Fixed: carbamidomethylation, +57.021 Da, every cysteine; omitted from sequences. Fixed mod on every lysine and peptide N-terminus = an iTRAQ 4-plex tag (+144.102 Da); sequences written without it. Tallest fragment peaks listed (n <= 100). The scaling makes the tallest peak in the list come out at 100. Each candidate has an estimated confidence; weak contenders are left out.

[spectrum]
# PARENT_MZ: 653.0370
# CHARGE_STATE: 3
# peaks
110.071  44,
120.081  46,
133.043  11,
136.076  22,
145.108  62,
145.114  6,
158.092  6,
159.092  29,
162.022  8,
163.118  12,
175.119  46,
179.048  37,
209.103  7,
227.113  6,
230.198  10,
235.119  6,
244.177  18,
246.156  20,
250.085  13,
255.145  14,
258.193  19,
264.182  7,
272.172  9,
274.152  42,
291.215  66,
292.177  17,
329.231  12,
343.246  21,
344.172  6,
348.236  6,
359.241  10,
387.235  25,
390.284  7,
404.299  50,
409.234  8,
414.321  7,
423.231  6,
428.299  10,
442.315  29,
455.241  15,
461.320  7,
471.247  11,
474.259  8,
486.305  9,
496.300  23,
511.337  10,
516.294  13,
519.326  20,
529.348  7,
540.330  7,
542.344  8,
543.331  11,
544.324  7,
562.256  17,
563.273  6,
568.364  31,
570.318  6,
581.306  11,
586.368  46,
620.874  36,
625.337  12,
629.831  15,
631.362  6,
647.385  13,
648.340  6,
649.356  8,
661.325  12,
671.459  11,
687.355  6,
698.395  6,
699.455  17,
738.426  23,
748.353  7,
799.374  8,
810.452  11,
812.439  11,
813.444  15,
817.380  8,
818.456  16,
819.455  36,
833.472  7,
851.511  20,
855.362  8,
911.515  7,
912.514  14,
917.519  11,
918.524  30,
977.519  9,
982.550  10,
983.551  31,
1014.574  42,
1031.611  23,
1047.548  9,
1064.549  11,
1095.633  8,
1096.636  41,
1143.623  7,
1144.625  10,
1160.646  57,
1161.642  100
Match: VVVSGLPPSGSWQDLK
P(correct): 99%
Chemical formula: C84[13C]6H145N21[15N]2O25
Theoretical neutral mass: 1956.0924 Da
Explained intensity: 26%
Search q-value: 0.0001
Protein match: Serine/arginine-rich splicing factor 1 (Srsf1, Q6PDM2)
Position in protein: 123-138
Organism: Mus musculus
Labelled peaks:
145.11	intact tag
159.09	imm(W)
244.18	b1
291.22	y1
343.25	b2
404.30	y2
414.32	a3
442.32	b3
511.34	b4-H2O
519.33	y3
529.35	b4
581.31	y9++
586.37	b5
629.83	y10++
647.39	y4
671.46	a6
699.46	b6
833.47	y5
977.52	y7
1064.55	y8

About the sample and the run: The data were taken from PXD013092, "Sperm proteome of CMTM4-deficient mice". Organism(s): Mus musculus. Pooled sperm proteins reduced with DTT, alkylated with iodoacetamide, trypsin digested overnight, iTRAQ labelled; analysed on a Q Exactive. Recorded for this sample: material: sperm; itraq mix: Cmtm4 knockout and wild type. Proteins were proteolysed with trypsin. Recorded on Q Exactive.